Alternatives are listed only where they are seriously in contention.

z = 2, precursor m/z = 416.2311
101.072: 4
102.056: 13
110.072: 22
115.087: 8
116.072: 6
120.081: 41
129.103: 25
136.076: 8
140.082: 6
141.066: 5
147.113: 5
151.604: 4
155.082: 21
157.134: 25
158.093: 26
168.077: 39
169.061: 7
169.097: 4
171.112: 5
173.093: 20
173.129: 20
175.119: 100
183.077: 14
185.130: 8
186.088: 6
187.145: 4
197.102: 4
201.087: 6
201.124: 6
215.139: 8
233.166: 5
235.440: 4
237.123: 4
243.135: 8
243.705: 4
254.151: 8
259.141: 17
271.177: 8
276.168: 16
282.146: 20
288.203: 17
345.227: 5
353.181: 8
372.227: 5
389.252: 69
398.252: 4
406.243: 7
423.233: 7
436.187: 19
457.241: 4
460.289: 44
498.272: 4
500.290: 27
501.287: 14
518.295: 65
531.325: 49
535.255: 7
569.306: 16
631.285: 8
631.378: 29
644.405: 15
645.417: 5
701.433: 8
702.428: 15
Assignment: EALETLR
Match confidence: 99%
Modified residues: none; Elemental formula: C35H62N10O13; Monoisotopic mass: 830.4498 Da; Precursor mass error: -2.6 ppm; Matched intensity: 42%; Bonds covered: 5 of 6; Protein: Small ribosomal subunit protein mS27 (mrp13, Q7RYW7); Protein positions: 56-62; Measured neutral mass: 830.448 Da
Peak labels: 102.06 -> a1; 157.13 -> internal-AL-28; 158.09 -> y1-17; 173.09 -> a2; 175.12 -> y1; 183.08 -> b2-18; 185.13 -> internal-AL; 187.15 -> internal-TL-28; 201.09 -> b2; 215.14 -> internal-TL; 243.14 -> internal-LE; 271.18 -> y2-17; 288.20 -> y2; 372.23 -> y3-17; 389.25 -> y3; 518.30 -> y4; 631.38 -> y5

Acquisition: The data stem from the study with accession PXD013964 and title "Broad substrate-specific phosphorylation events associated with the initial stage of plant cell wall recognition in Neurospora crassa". Organism of origin: Neurospora crassa. The sample: strain: FGSC 2489; genotype: wild type; medium: Vogel's salts, pre-grown on 2% sucrose; treatment: D-xylose; dose: 2 mM; time: 2 minute. Proteolysis: trypsin. Note that the instrument was Q Exactive.